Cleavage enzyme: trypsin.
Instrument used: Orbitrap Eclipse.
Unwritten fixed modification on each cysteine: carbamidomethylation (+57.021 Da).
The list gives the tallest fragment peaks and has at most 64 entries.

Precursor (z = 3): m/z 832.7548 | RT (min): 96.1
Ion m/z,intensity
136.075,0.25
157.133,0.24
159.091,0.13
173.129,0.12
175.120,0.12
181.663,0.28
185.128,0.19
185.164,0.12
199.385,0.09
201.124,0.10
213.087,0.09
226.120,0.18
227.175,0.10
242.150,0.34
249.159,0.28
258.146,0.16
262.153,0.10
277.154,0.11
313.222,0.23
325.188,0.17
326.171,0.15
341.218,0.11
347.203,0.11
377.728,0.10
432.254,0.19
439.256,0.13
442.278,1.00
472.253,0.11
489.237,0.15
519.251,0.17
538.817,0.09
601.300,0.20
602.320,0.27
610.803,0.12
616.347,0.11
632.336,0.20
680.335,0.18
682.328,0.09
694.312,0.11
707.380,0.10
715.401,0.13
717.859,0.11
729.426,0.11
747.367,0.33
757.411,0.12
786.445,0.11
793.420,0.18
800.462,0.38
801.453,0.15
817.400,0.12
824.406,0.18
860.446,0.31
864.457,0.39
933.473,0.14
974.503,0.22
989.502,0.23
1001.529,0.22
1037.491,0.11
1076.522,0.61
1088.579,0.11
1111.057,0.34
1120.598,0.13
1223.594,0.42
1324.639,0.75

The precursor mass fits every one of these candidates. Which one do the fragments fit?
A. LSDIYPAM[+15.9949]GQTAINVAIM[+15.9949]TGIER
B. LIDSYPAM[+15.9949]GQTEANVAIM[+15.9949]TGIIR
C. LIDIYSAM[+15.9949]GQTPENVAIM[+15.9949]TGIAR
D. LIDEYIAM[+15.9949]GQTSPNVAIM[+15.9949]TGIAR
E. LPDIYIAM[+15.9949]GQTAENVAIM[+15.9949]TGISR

(E)
How many b and y ions does each candidate match? 2 for A, 2 for B, 2 for C, 2 for D and 12 for E.

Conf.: 0.99
Fragment annotation:
136.075: Y immonium
175.120: y1+
258.146: y5-H2O++
262.153: y2+
326.171: b3+
432.254: y4+
439.256: b4+
602.320: b5+
680.335: y6+
715.401: b6+
729.426: y7-CH4SO+
786.445: b7+
793.420: y7+
800.462: y8-CH4SO+
864.457: y8+
933.473: b8+
Another precursor seems to contribute: ALGVTFSEIDIGDTAR (2+), giving b2+ 185.128, b3+ 242.150, b4+ 341.218, y3+ 347.203, y5+ 519.251, y6+ 632.336, y7+ 747.367, y8+ 860.446, y10+ 1076.522, y11+ 1223.594, y12+ 1324.639